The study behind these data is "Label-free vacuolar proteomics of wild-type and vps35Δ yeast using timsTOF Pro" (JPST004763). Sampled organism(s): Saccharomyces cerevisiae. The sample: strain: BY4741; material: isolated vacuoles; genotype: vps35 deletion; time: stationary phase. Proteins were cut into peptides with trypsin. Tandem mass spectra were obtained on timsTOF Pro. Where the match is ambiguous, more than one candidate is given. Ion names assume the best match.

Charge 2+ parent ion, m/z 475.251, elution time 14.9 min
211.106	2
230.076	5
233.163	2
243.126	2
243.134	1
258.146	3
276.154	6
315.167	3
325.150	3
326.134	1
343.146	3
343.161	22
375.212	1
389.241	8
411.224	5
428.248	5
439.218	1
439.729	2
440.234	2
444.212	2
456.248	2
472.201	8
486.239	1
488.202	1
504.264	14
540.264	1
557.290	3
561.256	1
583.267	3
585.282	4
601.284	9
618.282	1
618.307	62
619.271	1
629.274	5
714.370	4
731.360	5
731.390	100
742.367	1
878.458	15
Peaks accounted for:
276.154 y2 +EK
389.241 y3 +I
504.264 y4 +D
618.307 y5 +N
731.390 y6 +L
878.458 y7 +F
439.729 y7++
258.146 y2-H2O
601.284 y5-NH3
714.370 y6-NH3
230.076 internal-ND
243.134 internal-IE
343.161 internal-LND
472.201 internal-NDIE
Putative IDs: {"AFLNDIEK": "very strong"}
PTMs: none | Elemental formula: C43H68N10O14 | Monoisotopic mass: 948.4916 Da | Intensity explained: 80% | From protein: Sporulation protein RMD1 (RMD1, Q03441) | Position in protein: 225-232 | Species: Saccharomyces cerevisiae | Precursor neutral mass: 948.487 Da